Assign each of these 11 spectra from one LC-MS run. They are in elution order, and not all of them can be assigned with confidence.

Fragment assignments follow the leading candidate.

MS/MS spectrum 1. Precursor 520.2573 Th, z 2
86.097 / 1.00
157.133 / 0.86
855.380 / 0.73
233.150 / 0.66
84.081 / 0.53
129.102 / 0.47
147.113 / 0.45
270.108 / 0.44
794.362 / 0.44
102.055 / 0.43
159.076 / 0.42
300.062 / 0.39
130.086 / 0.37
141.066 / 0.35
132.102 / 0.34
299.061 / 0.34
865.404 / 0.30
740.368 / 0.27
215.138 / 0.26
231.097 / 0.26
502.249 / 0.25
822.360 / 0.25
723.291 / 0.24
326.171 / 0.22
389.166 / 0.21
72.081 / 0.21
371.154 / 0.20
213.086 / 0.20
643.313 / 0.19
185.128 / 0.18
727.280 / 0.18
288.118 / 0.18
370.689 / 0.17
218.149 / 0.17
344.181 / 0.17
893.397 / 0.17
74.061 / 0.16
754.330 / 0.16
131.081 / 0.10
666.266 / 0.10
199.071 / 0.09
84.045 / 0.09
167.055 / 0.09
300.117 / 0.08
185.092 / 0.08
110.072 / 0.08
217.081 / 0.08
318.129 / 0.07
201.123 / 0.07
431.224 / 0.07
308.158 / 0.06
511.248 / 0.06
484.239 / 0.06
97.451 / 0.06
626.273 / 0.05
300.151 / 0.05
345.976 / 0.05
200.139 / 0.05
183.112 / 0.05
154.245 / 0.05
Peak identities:
| m/z | ion |
|---|---|
| 72.081 | imm(V) |
| 74.061 | imm(T) |
| 84.045 | imm(Q-NH3) |
| 84.081 | imm(K-NH3) |
| 86.097 | imm(L/I) |
| 129.102 | y1-H2O |
| 130.086 | y1-NH3 |
| 147.113 | y1 |
| 157.133 | a2 |
| 185.128 | b2 |
| 200.139 | y2-H2O |
| 201.123 | y2-NH3 |
| 218.149 | y2 |
| 511.248 | y5 |
| 626.273 | y6 |
| 666.266 | b6 |
| 723.291 | b7 |
| 754.330 | y7 |
| 794.362 | a8 |
| 822.360 | b8 |
| 855.380 | y8 |
| 865.404 | a9 |
| 893.397 | b9 |
Best match: ALTQDDGVAK and a sodium ion in place of a proton (+21.982 Da), position not fixed by the fragments, very likely

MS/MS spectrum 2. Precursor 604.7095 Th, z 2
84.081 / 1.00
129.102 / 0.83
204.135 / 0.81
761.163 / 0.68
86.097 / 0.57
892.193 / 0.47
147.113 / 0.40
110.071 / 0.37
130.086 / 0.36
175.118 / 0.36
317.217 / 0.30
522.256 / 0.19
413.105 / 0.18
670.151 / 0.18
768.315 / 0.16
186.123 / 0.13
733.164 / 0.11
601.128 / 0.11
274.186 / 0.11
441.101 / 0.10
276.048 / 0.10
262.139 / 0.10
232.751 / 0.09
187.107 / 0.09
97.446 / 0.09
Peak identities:
| m/z | ion |
|---|---|
| 84.081 | imm(K-NH3) |
| 86.097 | imm(L/I) |
| 110.071 | imm(H) |
| 129.102 | y1-H2O |
| 130.086 | y1-NH3 |
| 147.113 | y1 |
| 186.123 | y2-H2O |
| 187.107 | y2-NH3 |
| 204.135 | y2 |
| 276.048 | a2 |
| 317.217 | y3 |
| 413.105 | a3 |
| 441.101 | b3 |
| 601.128 | b4 |
| 733.164 | a5 |
| 761.163 | b5 |
| 768.315 | y6 |
| 892.193 | b6 |
Best match: C[Pyro-carbamidomethyl]C[Carbamidomethyl]HC[Carbamidomethyl]C[Carbamidomethyl]MLGK, likely

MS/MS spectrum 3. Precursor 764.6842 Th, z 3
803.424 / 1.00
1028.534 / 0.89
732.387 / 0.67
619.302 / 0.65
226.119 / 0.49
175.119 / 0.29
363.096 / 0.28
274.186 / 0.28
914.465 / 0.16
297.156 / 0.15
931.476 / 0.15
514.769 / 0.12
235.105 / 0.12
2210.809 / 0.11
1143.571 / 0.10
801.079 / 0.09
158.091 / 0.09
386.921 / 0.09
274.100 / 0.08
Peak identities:
| m/z | ion |
|---|---|
| 158.091 | y1-NH3 |
| 175.119 | y1 |
| 226.119 | int PQ |
| 274.100 | int TDG |
| 274.186 | y2 |
| 297.156 | int PQA |
| 514.769 | y9^2 |
| 619.302 | y5 |
| 732.387 | y6 |
| 803.424 | y7 |
| 931.476 | y8 |
| 1028.534 | y9 |
| 1143.571 | y10 |
Best match: VSTDGAEDGDSLDPQALSEEVR picked at isotope +2, very likely

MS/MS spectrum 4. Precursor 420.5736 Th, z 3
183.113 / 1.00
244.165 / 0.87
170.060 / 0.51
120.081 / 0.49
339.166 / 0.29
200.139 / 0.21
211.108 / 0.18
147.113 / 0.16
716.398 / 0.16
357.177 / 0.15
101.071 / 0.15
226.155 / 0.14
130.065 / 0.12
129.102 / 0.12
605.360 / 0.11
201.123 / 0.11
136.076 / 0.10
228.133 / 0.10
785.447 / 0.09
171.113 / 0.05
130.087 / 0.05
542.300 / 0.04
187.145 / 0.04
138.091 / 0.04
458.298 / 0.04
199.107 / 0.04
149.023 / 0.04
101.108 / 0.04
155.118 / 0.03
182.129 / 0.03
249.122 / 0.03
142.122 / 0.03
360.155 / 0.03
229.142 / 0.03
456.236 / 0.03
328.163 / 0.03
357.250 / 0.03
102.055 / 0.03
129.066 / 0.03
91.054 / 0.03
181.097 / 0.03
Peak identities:
| m/z | ion |
|---|---|
| 101.071 | imm(Q) |
| 101.108 | imm(K) |
| 102.055 | a1 |
| 120.081 | imm(F) |
| 129.102 | y1-H2O |
| 130.087 | y1-NH3 |
| 147.113 | y1 |
| 171.113 | int PT-CO |
| 181.097 | int PT-H2O |
| 199.107 | int PT |
| 200.139 | int VQ-CO |
| 201.123 | a2 |
| 211.108 | b2-H2O |
| 226.155 | y2-H2O |
| 228.133 | int VQ |
| 244.165 | y2 |
| 249.122 | int TF |
| 339.166 | b3-H2O |
| 357.177 | b3 |
| 357.250 | y3 |
| 458.298 | y4 |
| 605.360 | y5 |
Best match: EVQVPTFTIPK picked at isotope +1, near certain

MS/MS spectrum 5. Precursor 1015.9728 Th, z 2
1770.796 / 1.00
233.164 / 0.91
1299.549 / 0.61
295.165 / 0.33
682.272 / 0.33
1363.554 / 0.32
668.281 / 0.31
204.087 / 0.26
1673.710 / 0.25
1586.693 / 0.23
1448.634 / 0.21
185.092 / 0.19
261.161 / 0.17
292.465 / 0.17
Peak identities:
| m/z | ion |
|---|---|
| 185.092 | int PS |
| 233.164 | a2 |
| 261.161 | b2 |
| 295.165 | y2 |
| 1299.549 | y10 |
| 1586.693 | y13 |
| 1673.710 | y14 |
| 1770.796 | y15 |
Best match: FIPSSSLSEDREDC[Carbamidomethyl]ILY, very likely

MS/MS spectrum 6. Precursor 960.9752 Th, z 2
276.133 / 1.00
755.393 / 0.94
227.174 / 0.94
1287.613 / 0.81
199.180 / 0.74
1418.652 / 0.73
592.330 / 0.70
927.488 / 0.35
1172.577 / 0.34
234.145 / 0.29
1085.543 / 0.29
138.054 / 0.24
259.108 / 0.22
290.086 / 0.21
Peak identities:
| m/z | ion |
|---|---|
| 199.180 | a2 |
| 227.174 | b2 |
| 234.145 | y2 |
| 276.133 | int FQ |
| 592.330 | y6 |
| 755.393 | y7 |
| 927.488 | y9 |
| 1085.543 | y11 |
| 1172.577 | y12 |
| 1287.613 | y13 |
| 1418.652 | y14 |
Best match: LLFQMDSSATAYGSTISK picked at isotope +1, near certain

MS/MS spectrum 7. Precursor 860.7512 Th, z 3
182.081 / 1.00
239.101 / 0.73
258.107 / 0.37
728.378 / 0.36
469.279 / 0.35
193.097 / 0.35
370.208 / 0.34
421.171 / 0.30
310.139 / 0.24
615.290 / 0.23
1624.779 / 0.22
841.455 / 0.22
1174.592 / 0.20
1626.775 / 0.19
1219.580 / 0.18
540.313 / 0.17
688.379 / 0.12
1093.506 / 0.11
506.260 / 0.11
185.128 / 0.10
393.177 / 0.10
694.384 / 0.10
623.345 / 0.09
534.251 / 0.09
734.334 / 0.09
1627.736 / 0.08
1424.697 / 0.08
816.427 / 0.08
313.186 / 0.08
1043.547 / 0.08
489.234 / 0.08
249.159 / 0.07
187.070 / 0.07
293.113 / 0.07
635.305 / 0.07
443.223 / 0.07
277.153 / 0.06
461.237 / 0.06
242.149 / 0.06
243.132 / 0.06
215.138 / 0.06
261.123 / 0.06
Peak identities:
| m/z | ion |
|---|---|
| 182.081 | y1 |
| 185.128 | int AI |
| 187.070 | int GE |
| 215.138 | int IE-CO |
| 239.101 | y2 |
| 242.149 | int LQ |
| 243.132 | int IE |
| 249.159 | int YI-CO |
| 258.107 | b3 |
| 261.123 | int PY |
| 277.153 | int YI |
| 293.113 | int EY |
| 310.139 | y3 |
| 313.186 | int AIAG |
| 393.177 | a4 |
| 421.171 | b4 |
| 461.237 | int PYTV |
| 506.260 | a5 |
| 534.251 | b5 |
| 694.384 | y7 |
| 734.334 | b7 |
| 1626.775 | b14 |
Best match: AGEYIEASYMNLQRPYTVAIAGY, very likely

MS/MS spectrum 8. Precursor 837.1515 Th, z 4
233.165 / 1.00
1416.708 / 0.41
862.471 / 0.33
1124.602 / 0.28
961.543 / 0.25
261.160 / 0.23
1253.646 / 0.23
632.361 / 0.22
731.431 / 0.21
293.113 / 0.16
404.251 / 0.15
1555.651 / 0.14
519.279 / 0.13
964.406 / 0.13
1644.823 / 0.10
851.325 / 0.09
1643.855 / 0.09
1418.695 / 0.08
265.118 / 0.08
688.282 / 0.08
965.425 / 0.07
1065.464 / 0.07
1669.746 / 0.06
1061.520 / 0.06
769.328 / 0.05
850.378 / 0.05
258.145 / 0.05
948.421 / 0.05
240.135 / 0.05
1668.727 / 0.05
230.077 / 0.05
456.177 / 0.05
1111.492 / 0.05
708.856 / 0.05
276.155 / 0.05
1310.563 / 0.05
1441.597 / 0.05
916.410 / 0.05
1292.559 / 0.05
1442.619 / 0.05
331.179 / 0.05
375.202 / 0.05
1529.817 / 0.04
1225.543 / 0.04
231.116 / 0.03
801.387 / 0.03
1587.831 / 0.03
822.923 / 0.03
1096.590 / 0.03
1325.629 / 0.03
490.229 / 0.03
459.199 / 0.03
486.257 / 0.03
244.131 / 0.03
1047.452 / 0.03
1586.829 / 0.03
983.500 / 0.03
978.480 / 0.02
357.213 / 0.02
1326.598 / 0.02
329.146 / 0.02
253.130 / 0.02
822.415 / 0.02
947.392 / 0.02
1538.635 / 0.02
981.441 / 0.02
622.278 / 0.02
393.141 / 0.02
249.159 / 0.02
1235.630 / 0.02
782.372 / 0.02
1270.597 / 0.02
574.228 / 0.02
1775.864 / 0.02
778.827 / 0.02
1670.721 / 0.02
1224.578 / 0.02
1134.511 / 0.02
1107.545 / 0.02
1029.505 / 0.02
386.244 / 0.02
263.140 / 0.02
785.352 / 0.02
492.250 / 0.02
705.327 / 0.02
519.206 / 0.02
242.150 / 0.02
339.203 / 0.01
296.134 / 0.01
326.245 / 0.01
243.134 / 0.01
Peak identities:
| m/z | ion |
|---|---|
| 230.077 | int ND |
| 231.116 | int VM |
| 233.165 | a2 |
| 244.131 | int DK |
| 258.145 | y2-H2O |
| 261.160 | b2 |
| 263.140 | int YV |
| 265.118 | int YE-CO |
| 276.155 | y2 |
| 293.113 | int YE |
| 296.134 | int GTH |
| 357.213 | y6-H2O^2 |
| 375.202 | b3 |
| 386.244 | y3-H2O |
| 393.141 | int NDY |
| 404.251 | y3 |
| 456.177 | int YEY |
| 459.199 | int YGTH |
| 486.257 | int LDKE |
| 490.229 | b4 |
| 519.279 | y4 |
| 632.361 | y5 |
| 708.856 | y11^2 |
| 731.431 | y6 |
| 822.415 | y14^2 |
| 822.923 | y14^2+i |
| 862.471 | y7 |
| 948.421 | b8 |
| 961.543 | y8 |
| 1111.492 | b9 |
| 1124.602 | y9 |
| 1224.578 | b10 |
| 1235.630 | y10-H2O |
| 1253.646 | y10 |
| 1325.629 | b11 |
| 1416.708 | y11 |
| 1586.829 | y13 |
| 1587.831 | y13+i |
| 1643.855 | y14 |
Best match: FINDYGTHYITSGTMGGIYEYVMVLDKEK picked at isotope +1, near certain

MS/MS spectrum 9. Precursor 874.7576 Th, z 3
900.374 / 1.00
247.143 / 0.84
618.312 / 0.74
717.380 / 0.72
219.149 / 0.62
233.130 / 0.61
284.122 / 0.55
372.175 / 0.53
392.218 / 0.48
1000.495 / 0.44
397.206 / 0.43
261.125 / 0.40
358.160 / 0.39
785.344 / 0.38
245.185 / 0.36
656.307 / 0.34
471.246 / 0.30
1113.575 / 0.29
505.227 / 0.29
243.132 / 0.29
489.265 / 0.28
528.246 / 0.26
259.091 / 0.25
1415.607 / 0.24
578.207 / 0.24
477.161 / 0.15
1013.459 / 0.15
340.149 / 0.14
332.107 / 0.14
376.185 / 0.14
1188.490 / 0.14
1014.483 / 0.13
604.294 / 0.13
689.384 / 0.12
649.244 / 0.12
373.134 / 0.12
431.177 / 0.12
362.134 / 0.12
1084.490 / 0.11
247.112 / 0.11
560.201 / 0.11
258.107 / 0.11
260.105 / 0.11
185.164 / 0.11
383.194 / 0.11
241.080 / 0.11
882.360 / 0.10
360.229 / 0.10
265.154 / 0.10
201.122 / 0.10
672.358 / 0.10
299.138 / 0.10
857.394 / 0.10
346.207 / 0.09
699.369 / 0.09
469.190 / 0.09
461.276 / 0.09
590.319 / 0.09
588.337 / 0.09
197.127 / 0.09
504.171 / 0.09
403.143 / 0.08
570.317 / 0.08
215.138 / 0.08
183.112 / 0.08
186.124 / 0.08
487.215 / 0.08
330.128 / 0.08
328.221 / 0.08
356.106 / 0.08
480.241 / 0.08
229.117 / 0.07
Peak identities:
| m/z | ion |
|---|---|
| 219.149 | a2 |
| 245.185 | y2 |
| 247.143 | b2 |
| 284.122 | int PGE |
| 328.221 | y3-CH4SO |
| 330.128 | int DDV |
| 332.107 | int TDD |
| 340.149 | int EEV-H2O |
| 358.160 | int EEV |
| 360.229 | b3 |
| 362.134 | int DVM[Oxidation] |
| 372.175 | int IEE |
| 373.134 | int QED |
| 383.194 | int EVPG |
| 392.218 | y3 |
| 397.206 | int PGEL |
| 403.143 | int ATDD |
| 431.177 | int TDDV |
| 461.276 | a4 |
| 471.246 | int VIEE |
| 477.161 | int DDVM[Oxidation] |
| 489.265 | b4 |
| 504.171 | int MQED |
| 528.246 | int PGELM |
| 590.319 | a5 |
| 618.312 | b5 |
| 656.307 | int PGELMQ |
| 689.384 | a6 |
| 699.369 | b6-H2O |
| 717.380 | b6 |
| 1000.495 | b9 |
| 1113.575 | b10 |
Best match: FVIEEVPGELMQEDLATDDVM[Oxidation]LL, likely / FVIEEVPGELM[Oxidation]QEDLATDDVMLL, long shot

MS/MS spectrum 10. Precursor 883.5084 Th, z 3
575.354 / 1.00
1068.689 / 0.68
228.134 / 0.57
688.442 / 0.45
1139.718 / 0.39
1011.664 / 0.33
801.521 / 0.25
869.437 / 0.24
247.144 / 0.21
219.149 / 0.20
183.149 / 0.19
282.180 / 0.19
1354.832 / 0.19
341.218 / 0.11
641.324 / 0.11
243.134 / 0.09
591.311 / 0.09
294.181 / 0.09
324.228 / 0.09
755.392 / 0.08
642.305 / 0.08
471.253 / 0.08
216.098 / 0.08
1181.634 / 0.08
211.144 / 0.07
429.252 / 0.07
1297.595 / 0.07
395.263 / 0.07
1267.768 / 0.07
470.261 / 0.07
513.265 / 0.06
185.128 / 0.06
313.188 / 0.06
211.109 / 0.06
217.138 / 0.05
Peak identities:
| m/z | ion |
|---|---|
| 183.149 | int PL-CO |
| 185.128 | int AL |
| 211.109 | b2-NH3 |
| 211.144 | int PL |
| 216.098 | int SQ |
| 228.134 | b2 |
| 243.134 | int IE |
| 282.180 | int LPA |
| 294.181 | y2 |
| 313.188 | int LQA |
| 324.228 | int PLI |
| 341.218 | b3 |
| 395.263 | int ILPA |
| 429.252 | int PALF |
| 470.261 | b4 |
| 575.354 | y5 |
| 642.305 | b6 |
| 688.442 | y6 |
| 755.392 | b7 |
| 801.521 | y7 |
| 869.437 | b8 |
| 1011.664 | y9 |
| 1068.689 | y10 |
| 1139.718 | y11 |
| 1267.768 | y12 |
Best match: VQIEN[Deamidated]GLNLQALSQAGPLILPALFK, very likely / VQIENGLN[Deamidated]LQALSQAGPLILPALFK, long shot

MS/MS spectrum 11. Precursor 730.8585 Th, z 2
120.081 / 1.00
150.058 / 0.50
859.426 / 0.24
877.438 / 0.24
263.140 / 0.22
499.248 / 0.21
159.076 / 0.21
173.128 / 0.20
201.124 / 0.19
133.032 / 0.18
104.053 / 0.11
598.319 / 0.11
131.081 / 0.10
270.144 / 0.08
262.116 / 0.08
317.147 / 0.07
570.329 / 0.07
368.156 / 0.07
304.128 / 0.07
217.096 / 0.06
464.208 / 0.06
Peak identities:
| m/z | ion |
|---|---|
| 104.053 | imm(M) |
| 120.081 | imm(F) |
| 131.081 | a2 |
| 150.058 | y1 |
| 159.076 | b2 |
| 173.128 | int SL-CO |
| 201.124 | int SL |
| 262.116 | int NF |
| 263.140 | y2 |
| 317.147 | b4 |
| 499.248 | b6-H2O |
| 598.319 | b7-H2O |
| 859.426 | b9-H2O |
| 877.438 | b9 |
Best match: SAGTSLVNFFSSLM, very likely

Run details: Digestion enzyme: trypsin. Measured on Q Exactive Plus.